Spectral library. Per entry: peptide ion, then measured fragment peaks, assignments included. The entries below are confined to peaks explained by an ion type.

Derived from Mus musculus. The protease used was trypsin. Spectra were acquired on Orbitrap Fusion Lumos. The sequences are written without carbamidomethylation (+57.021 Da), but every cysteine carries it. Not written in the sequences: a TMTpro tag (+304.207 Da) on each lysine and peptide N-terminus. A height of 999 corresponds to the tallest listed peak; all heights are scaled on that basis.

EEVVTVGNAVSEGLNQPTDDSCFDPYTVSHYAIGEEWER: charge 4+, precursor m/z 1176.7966
136.076:70 (immonium Y)
171.113:100 (internal AV)
175.118:248 (y1)
201.122:78 (internal VT)
217.082:94 (internal SE)
233.128:70 (internal PY-CO)
243.108:172 (internal NQ)
261.123:91 (internal PY)
274.103:156 (internal SEG)
305.214:79 (cleaved tag)
388.162:73 (internal SHY)
429.161:198 (internal PTDD)
434.256:250 (b1)
490.239:81 (y3)
516.193:142 (internal PTDDS)
563.298:534 (b2)
619.282:154 (y4)
634.373:149 (a3)
662.367:865 (b3)
761.435:807 (b4)
805.347:403 (y6)
844.472:609 (b5-H2O)
862.482:718 (b5)
943.539:301 (b6-H2O)
961.548:230 (b6)
989.464:529 (y8)
1018.571:203 (b7)
1132.615:184 (b8)
1152.529:424 (y9)
1203.652:999 (b9)
1289.591:311 (y10)
1302.722:115 (b10)
1376.620:563 (y11)
1475.690:197 (y12)
1576.735:129 (y13)
1836.848:745 (y15)
ID confidence: 99%

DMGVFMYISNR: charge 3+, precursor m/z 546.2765
120.081:709 (immonium F)
136.075:274 (immonium Y)
158.092:44 (y1-NH3)
175.119:155 (y1)
202.082:35 (internal SN)
251.121:135 (internal FM-CO)
267.116:93 (internal MY-CO)
272.135:74 (y2-NH3)
279.115:63 (internal FM)
289.161:45 (y2)
295.111:41 (internal MY)
305.214:157 (cleaved tag)
359.167:94 (y3-NH3)
376.193:301 (y3)
420.241:212 (b1)
472.251:39 (y4-NH3)
489.277:468 (y4)
551.281:143 (b2)
580.312:43 (a3)
608.303:999 (b3)
635.315:43 (y5-NH3)
652.340:922 (y5)
679.376:361 (a4)
707.371:923 (b4)
783.380:452 (y6)
826.444:104 (a5)
854.438:447 (b5)
930.448:287 (y7)
985.478:90 (b6)
ID confidence: 99%

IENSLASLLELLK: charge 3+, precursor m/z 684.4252
159.076:14 (internal AS)
173.128:27 (internal SL-CO)
199.180:33 (internal LL-CO)
201.123:34 (internal SL)
215.139:41 (internal LE-CO)
227.175:29 (internal LL)
243.134:93 (internal LE)
254.150:74 (internal SLA-H2O)
272.160:17 (internal SLA)
305.214:103 (cleaved tag)
314.207:20 (internal SLL)
356.218:37 (internal LLE)
418.298:103 (b1)
443.250:18 (internal SLLE)
451.320:856 (y1)
546.393:17 (y2-H2O)
547.340:87 (b2)
564.404:617 (y2)
661.383:170 (b3)
677.487:246 (y3)
720.420:82 (a4)
730.405:479 (b4-H2O)
748.415:852 (b4)
788.519:51 (y4-H2O)
806.530:206 (y4)
833.504:66 (a5)
843.488:377 (b5-H2O)
861.499:524 (b5)
914.524:22 (b6-H2O)
919.613:108 (y5)
932.536:502 (b6)
991.572:36 (a7)
1001.557:999 (b7-H2O)
1019.568:434 (b7)
1104.657:22 (a8)
1114.641:224 (b8-H2O)
1132.651:82 (b8)
1245.736:33 (b9)
1374.776:26 (b10)
ID confidence: 99%

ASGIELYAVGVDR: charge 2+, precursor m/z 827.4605
112.087:70 (immonium R-NH3)
136.075:359 (immonium Y)
158.092:130 (y1-NH3)
175.118:999 (y1)
258.144:87 (internal SGI)
273.118:260 (y2-NH3)
290.145:86 (y2)
305.214:387 (cleaved tag)
348.256:138 (a1)
376.251:274 (b1)
387.185:205 (internal SGIE)
391.197:63 (internal YAVG)
406.196:72 (internal ELY)
446.235:176 (y4)
463.283:114 (b2)
520.304:291 (b3)
545.302:156 (y5)
605.394:132 (a4)
616.341:200 (y6)
633.389:236 (b4)
762.430:707 (b5)
875.515:372 (b6)
892.487:244 (y8)
1021.532:156 (y9)
1134.619:98 (y10)
1278.666:290 (y12)
ID confidence: 99%

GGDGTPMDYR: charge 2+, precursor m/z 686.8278
112.087:19 (immonium R-NH3)
136.075:69 (immonium Y)
158.092:44 (y1-NH3)
175.119:185 (y1)
201.105:23 (internal PM-CO)
229.100:15 (internal PM)
305.214:95 (cleaved tag)
321.155:92 (y2-NH3)
338.182:999 (y2)
344.127:105 (internal PMD)
362.235:24 (b1)
419.257:13 (b2)
436.182:26 (y3-NH3)
453.209:17 (y3)
507.189:13 (internal PMDY)
534.284:63 (b3)
591.305:42 (b4)
664.275:62 (y5-NH3)
664.358:48 (a5)
674.342:32 (b5-H2O)
681.301:52 (y5)
692.352:98 (b5)
821.358:20 (y7-H2O)
839.369:247 (y7)
1035.469:55 (b8)
ID confidence: 99%